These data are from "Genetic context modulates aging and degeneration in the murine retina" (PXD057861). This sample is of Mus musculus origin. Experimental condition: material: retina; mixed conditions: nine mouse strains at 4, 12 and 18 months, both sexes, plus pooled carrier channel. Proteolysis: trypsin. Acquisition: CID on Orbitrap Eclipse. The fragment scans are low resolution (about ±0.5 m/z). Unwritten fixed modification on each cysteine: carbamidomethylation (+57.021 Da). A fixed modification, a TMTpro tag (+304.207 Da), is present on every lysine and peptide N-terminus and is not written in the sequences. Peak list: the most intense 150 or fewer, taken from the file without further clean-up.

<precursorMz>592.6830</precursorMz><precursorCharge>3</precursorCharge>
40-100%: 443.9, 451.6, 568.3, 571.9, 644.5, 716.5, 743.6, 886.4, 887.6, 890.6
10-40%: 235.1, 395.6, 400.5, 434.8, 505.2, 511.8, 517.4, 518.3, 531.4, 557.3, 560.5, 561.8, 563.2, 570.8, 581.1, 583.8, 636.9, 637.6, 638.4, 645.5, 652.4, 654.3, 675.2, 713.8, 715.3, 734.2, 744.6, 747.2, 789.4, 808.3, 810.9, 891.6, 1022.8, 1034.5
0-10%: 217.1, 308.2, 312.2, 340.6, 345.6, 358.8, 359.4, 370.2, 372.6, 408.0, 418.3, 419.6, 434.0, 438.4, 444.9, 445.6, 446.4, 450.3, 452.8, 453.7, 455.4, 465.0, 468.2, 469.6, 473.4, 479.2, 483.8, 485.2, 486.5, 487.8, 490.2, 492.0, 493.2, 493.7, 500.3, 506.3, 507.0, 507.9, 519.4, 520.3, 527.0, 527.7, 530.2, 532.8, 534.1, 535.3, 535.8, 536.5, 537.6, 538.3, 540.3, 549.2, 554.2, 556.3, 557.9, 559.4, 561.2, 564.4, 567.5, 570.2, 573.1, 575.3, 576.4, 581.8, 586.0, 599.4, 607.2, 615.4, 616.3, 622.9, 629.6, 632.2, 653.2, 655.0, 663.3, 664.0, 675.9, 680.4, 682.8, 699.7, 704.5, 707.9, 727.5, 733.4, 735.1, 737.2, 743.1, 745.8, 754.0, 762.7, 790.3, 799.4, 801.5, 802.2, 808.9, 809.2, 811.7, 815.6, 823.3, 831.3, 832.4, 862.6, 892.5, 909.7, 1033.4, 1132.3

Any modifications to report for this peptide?
No modifications to list.

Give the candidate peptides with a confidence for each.
1. LLIVFPHFCLGR (secure, 99%)

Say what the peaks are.
ion	m/z
y6++	395.6
b1	418.3
y7++	443.9
y4	505.2
y8++	517.4
b2	531.4
b7++	563.2
b3	644.5
b3 isotope	645.5
y5	652.4
y5 isotope	653.2
b9++	716.5
b4	743.6
b4 isotope	744.6
y6	789.4
y6 isotope	790.3
y7	886.4
y7 isotope	887.6
b5	890.6
b5 isotope	891.6